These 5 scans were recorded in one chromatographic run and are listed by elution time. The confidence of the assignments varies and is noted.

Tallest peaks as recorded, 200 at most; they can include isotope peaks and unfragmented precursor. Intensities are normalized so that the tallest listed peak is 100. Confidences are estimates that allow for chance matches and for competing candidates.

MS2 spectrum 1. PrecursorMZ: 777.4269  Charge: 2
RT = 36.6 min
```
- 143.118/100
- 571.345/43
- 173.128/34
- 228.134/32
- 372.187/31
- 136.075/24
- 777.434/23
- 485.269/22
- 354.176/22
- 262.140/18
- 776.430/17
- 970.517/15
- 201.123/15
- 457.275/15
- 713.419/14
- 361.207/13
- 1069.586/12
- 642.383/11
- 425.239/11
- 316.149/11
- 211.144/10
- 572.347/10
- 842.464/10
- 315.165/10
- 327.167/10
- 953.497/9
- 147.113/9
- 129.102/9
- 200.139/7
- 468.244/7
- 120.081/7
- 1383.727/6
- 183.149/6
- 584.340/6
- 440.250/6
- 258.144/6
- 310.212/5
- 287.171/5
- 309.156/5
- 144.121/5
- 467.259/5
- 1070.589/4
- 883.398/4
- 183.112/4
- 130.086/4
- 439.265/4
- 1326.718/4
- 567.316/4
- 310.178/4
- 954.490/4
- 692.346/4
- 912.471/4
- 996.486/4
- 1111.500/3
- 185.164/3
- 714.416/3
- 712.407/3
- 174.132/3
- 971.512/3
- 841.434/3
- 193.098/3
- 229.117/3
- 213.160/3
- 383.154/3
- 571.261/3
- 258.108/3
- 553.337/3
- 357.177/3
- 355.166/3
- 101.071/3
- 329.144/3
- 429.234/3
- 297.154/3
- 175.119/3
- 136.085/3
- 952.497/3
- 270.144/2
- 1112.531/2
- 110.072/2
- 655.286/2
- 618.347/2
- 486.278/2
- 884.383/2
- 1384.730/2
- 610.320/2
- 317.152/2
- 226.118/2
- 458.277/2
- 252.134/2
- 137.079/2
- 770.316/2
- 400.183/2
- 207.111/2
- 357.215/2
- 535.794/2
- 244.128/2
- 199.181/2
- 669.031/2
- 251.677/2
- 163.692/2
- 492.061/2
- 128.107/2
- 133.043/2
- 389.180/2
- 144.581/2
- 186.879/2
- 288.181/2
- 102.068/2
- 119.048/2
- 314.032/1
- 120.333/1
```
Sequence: (+57.02)-IGSGLVQEAAPLVDK (moderate)
Explained peaks:
a1: 143.118
y5: 571.345
b2: 228.134
b4: 372.187
precursor++: 777.434
b5: 485.269
b4-H2O: 354.176
y2: 262.140
y9: 970.517
a5: 457.275
y7: 713.419
y3: 361.207
y10: 1069.586
y6: 642.383
PLVD internal: 425.239
PL internal: 211.144
y5 isotope: 572.347
y8: 842.464
b3: 315.165
y9-NH3: 953.497
y1: 147.113
y1-H2O: 129.102
a2: 200.139
y14: 1383.727
PL-CO internal: 183.149
b6: 584.340
SGL internal: 258.144
PLV internal: 310.212
a3: 287.171
a1 isotope: 144.121
b5-H2O: 467.259
y10 isotope: 1070.589
y1-NH3: 130.086
y13: 1326.718
b9: 912.471
LV-CO internal: 185.164
y7 isotope: 714.416
b7: 712.407
y9 isotope: 971.512
b8: 841.434
LV internal: 213.160
QE internal: 258.108
y5-H2O: 553.337
VQE internal: 357.177
immonium Q: 101.071
QEA internal: 329.144
b3-H2O: 297.154
y9-H2O: 952.497
y14 isotope: 1384.730
a5 isotope: 458.277
QEAA internal: 400.183
y7++: 357.215
y2-H2O: 244.128

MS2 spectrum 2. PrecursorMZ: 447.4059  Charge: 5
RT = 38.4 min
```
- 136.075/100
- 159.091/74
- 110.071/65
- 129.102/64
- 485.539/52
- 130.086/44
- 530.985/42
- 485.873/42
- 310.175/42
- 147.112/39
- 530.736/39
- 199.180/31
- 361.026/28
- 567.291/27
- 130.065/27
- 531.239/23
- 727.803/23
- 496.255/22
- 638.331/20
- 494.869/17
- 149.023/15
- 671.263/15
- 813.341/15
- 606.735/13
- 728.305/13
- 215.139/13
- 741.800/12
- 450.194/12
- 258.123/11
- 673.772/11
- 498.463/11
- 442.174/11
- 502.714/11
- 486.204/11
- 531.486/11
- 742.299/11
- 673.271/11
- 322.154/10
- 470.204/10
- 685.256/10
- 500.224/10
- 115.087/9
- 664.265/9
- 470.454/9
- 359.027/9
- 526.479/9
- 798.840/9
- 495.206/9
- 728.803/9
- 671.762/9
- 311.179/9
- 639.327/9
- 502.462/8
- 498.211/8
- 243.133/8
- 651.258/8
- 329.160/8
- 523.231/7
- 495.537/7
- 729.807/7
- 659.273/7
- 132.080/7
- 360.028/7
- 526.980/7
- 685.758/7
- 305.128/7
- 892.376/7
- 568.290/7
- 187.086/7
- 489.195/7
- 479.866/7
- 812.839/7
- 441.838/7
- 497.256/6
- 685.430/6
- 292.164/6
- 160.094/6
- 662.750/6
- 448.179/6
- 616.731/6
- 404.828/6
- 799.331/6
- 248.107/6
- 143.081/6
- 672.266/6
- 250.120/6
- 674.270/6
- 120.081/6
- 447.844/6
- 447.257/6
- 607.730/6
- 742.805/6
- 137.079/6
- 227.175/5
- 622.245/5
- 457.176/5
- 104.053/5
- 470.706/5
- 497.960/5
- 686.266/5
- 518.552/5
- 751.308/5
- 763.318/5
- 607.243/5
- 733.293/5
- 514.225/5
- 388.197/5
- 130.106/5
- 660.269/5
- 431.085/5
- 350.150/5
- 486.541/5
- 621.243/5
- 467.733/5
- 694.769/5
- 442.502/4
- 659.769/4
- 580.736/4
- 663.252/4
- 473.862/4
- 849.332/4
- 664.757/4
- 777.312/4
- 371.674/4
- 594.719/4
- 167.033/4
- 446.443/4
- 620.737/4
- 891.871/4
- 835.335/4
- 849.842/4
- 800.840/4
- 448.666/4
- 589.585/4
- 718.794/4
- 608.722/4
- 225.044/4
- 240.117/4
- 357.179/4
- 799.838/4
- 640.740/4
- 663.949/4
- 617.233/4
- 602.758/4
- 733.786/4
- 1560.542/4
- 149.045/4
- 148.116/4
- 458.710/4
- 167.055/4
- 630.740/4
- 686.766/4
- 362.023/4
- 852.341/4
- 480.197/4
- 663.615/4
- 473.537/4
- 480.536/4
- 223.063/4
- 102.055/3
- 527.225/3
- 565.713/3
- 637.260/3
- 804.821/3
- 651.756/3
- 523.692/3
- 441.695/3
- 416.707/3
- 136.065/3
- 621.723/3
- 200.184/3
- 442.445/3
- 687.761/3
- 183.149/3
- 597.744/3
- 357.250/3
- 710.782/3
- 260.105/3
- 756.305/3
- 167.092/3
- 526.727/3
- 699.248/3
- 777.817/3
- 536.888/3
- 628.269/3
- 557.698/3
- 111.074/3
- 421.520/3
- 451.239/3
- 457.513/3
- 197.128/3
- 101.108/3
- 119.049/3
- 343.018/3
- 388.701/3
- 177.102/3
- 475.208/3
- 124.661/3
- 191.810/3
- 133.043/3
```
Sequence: LLENYVIEQC(+57.02)TGHAAWYK with a calcium ion in place of two protons (+37.947 Da); the site is not settled (strong)
Explained peaks:
immonium Y: 136.075
immonium W: 159.091
immonium H: 110.071
y1-H2O: 129.102
y1-NH3: 130.086
y2: 310.175
y1: 147.112
a2: 199.180
y4: 567.291
y3: 496.255
y5: 638.331
y2 isotope: 311.179
AAW internal: 329.160
y4 isotope: 568.290
y3 isotope: 497.256
y2-H2O: 292.164
immonium W isotope: 160.094
immonium Y isotope: 137.079
b2: 227.175
y12++: 751.308
y6++: 388.197
y1-H2O isotope: 130.106
y11++: 694.769
y13++: 800.840
y3-NH3++: 240.117
LEN internal: 357.179
y10-NH3++: 602.758
y1 isotope: 148.116
immonium E: 102.055
y7++: 416.707
a2 isotope: 200.184
immonium H isotope: 111.074
immonium K: 101.108
y6++ isotope: 388.701
immonium C(cam): 133.043

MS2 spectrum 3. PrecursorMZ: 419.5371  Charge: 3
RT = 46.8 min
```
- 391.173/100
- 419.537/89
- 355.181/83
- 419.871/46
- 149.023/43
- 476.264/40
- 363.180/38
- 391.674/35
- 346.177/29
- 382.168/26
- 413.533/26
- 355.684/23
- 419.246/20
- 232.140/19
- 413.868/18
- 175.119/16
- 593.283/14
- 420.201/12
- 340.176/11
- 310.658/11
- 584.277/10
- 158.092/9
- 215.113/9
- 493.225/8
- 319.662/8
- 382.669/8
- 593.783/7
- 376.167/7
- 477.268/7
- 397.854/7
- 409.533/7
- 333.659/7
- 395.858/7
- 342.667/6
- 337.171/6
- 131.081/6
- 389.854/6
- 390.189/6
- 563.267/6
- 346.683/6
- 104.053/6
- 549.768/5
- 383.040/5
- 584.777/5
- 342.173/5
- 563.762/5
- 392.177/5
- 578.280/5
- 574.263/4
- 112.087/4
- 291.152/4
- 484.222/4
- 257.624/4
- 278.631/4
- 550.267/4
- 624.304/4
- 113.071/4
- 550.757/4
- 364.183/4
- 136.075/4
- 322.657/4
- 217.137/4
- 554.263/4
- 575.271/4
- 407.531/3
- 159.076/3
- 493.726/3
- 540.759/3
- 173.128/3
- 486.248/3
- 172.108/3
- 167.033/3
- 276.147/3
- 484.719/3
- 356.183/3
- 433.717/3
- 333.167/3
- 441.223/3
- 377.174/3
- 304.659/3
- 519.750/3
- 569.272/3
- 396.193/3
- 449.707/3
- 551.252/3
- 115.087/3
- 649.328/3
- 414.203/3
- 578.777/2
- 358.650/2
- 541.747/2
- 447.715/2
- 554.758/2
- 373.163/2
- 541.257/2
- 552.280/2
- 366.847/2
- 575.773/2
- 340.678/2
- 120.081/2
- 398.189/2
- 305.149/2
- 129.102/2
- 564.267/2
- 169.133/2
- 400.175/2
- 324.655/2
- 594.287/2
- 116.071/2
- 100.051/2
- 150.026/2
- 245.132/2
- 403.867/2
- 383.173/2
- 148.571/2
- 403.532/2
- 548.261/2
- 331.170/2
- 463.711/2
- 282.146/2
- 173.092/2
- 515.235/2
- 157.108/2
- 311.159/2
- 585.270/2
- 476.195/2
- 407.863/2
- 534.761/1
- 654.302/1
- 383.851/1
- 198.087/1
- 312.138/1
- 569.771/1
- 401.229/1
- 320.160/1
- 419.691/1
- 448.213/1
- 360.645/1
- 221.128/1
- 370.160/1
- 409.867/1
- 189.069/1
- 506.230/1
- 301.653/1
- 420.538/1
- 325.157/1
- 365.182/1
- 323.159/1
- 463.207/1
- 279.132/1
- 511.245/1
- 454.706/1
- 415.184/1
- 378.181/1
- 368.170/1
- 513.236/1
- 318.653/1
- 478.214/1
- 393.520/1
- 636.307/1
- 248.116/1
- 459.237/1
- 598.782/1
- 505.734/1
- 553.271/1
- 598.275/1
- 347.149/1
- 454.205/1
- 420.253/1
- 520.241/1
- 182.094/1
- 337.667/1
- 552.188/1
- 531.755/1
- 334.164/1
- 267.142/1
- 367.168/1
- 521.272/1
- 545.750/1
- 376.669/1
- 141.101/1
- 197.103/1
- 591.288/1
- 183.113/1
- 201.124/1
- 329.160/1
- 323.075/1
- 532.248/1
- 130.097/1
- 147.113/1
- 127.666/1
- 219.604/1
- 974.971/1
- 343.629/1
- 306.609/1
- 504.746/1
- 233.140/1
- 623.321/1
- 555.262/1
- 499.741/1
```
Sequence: ASLSVLGDLMGR plus a calcium ion in place of two protons (+37.947 Da), site not determined (strong)
Explained peaks:
y7-H2O++: 391.173
precursor+++: 419.537
precursor+++ isotope: 419.871
y4: 476.264
y3: 363.180
y7-H2O++ isotope: 391.674
precursor-H2O+++: 413.533
y2: 232.140
precursor-H2O+++ isotope: 413.868
y1: 175.119
y11++: 593.283
precursor+++ 2nd isotope: 420.201
y11-H2O++: 584.277
y1-NH3: 158.092
y2-NH3: 215.113
y9++: 493.225
y11++ isotope: 593.783
y4 isotope: 477.268
y11+++: 395.858
a2: 131.081
immonium M: 104.053
y10++: 549.768
y11-H2O++ isotope: 584.777
y7-H2O++ 2nd isotope: 392.177
immonium R-NH3: 112.087
y9-H2O++: 484.222
y10++ isotope: 550.267
y3 isotope: 364.183
LM-CO internal: 217.137
b2: 159.076
y9++ isotope: 493.726
y10-H2O++: 540.759
SL-CO internal: 173.128
y9-H2O++ isotope: 484.719
y11+++ isotope: 396.193
y8++: 449.707
precursor-H2O+++ 2nd isotope: 414.203
y10-H2O++ isotope: 541.257
y10+++: 366.847
y7++: 400.175
y11++ 2nd isotope: 594.287
LM internal: 245.132
y1-H2O: 157.108
MG internal: 189.069
precursor+++ 3rd isotope: 420.538
y4-NH3: 459.237
y3++: 182.094
SL-H2O internal: 183.113
SL internal: 201.124
y6++: 343.629
y5-NH3++: 306.609
y2 isotope: 233.140

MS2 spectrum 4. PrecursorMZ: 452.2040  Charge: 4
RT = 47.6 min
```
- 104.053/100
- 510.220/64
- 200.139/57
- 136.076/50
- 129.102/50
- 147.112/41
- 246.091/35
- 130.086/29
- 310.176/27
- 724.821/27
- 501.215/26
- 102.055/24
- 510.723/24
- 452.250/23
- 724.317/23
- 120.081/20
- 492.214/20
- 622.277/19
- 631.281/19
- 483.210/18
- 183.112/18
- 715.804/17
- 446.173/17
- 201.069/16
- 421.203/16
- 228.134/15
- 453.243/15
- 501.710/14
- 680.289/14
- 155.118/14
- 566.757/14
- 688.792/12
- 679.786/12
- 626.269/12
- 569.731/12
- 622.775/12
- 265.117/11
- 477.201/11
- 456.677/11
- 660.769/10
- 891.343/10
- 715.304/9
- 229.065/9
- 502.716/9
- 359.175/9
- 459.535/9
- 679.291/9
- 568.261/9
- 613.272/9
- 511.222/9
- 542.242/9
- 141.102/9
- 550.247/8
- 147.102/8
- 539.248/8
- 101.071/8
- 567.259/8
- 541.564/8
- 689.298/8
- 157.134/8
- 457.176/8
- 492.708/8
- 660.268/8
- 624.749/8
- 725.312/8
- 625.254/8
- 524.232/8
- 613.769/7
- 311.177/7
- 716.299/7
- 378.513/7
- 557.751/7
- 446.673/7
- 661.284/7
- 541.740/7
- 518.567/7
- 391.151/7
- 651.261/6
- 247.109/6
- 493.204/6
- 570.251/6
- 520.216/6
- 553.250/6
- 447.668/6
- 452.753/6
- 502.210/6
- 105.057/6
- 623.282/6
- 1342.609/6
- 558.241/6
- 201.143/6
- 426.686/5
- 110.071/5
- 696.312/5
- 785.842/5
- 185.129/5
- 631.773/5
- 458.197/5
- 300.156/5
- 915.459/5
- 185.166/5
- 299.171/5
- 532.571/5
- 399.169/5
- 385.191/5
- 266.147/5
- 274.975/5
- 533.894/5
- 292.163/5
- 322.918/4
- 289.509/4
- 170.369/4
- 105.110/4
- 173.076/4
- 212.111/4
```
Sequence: none found

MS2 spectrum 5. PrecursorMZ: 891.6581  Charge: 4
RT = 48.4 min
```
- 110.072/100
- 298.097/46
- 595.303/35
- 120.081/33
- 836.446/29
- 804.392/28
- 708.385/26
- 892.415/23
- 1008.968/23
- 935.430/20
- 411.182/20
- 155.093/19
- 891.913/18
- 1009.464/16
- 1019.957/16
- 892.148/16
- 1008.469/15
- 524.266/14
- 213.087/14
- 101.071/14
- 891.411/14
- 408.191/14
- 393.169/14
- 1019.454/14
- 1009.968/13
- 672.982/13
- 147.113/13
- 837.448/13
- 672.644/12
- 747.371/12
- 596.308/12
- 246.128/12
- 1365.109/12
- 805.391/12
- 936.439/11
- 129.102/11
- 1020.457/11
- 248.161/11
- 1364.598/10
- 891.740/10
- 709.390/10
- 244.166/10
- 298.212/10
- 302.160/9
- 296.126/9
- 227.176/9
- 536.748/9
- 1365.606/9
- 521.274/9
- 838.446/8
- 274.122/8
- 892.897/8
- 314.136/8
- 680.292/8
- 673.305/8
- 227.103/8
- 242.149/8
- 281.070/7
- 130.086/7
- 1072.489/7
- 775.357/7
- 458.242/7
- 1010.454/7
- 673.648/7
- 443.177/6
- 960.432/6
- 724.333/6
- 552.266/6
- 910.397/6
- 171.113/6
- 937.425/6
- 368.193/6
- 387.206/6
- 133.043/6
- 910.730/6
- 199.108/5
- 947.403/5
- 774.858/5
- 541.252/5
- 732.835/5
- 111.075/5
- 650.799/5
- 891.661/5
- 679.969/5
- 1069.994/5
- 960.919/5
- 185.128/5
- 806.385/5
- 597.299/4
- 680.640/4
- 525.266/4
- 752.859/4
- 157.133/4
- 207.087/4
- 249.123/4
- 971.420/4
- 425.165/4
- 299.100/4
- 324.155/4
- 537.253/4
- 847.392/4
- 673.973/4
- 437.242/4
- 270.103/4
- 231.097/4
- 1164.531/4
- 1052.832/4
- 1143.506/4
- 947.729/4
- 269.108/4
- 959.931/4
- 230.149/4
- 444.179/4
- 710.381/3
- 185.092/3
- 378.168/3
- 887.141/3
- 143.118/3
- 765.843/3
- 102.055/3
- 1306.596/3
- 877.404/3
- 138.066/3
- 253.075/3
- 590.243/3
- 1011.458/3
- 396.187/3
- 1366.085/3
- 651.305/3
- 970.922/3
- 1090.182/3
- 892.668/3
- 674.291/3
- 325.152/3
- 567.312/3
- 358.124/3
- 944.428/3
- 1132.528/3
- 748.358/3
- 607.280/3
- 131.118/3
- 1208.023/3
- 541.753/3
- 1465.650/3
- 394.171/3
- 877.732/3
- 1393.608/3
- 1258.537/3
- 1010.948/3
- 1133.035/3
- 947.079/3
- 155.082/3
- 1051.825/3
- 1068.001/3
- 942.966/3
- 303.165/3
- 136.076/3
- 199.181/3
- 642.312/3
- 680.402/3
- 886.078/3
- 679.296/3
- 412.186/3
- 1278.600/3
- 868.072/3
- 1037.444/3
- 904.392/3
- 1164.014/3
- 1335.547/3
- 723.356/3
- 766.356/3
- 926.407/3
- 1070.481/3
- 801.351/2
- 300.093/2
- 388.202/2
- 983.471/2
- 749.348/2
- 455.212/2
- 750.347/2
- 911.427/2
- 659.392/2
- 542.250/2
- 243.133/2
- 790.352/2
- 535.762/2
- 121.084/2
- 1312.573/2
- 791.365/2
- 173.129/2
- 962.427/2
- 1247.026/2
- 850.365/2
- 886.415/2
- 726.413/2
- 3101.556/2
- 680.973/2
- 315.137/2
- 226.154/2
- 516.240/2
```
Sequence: HC(+57.02)ILAIQPDTEFTPPELDASSFHMGPELC(+57.02)TK and a sodium ion in place of a proton (+21.982 Da), position not fixed by the fragments (strong)
Explained peaks:
immonium H: 110.072
b2: 298.097
b5: 595.303
immonium F: 120.081
b7: 836.446
y7: 804.392
b6: 708.385
y18++ isotope: 1008.968
y8: 935.430
b3: 411.182
precursor++++ isotope: 891.913
y18++ 2nd isotope: 1009.464
y18++: 1008.469
b4: 524.266
PD internal: 213.087
immonium Q: 101.071
y3: 408.191
b3-H2O: 393.169
y18++ 3rd isotope: 1009.968
y18+++ isotope: 672.982
y1: 147.113
b7 isotope: 837.448
y18+++: 672.644
y6: 747.371
b5 isotope: 596.308
C(+57.02)I-CO internal: 246.128
y24++ isotope: 1365.109
y7 isotope: 805.391
y8 isotope: 936.439
y1-H2O: 129.102
y2: 248.161
y24++: 1364.598
b6 isotope: 709.390
ILA internal: 298.212
PDT-H2O internal: 296.126
IL internal: 227.176
y9++: 536.748
y24++ 2nd isotope: 1365.606
y4: 521.274
b7 2nd isotope: 838.446
C(+57.02)I internal: 274.122
PDT internal: 314.136
PE internal: 227.103
IQ internal: 242.149
y1-NH3: 130.086
y9: 1072.489
b13++ isotope: 775.357
b8-H2O++: 458.242
y17++ isotope: 960.432
b12++: 724.333
PPELD internal: 552.266
TP-CO internal: 171.113
C(+57.02)IL internal: 387.206
immonium C(cam): 133.043
TP internal: 199.108
b13++: 774.858
y13++: 732.835
immonium H isotope: 111.075
b11++: 650.799
precursor++++: 891.661
LA internal: 185.128
b4 isotope: 525.266
LA-CO internal: 157.133
FT internal: 249.123
E(+21.98)F internal: 299.100
PPE internal: 324.155
y9++ isotope: 537.253
PPEL internal: 437.242
a2: 270.103
b21-NH3++: 1164.531
HM internal: 269.108
y17++: 959.931
y2-H2O: 230.149
PD-CO internal: 185.092
immonium E: 102.055
y11: 1306.596
b11++ isotope: 651.305
y20++: 1132.528
y21++: 1208.023
b3-H2O isotope: 394.171
y20++ isotope: 1133.035
GP internal: 155.082
y28+++: 1051.825
IL-CO internal: 199.181
b3 isotope: 412.186
PELD internal: 455.212
EL internal: 243.133
y14++: 790.352
immonium F isotope: 121.084
PDT internal isotope: 315.137

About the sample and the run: The sample originates from Salmo salar. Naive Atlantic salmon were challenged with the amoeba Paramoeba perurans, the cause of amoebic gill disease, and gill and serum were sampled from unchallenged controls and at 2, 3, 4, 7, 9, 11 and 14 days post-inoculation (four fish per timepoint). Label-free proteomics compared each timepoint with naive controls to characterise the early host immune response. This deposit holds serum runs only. Recorded for this sample: material: blood serum. For digestion, trypsin was used. Recorded with HCD fragmentation (instrument: Q Exactive).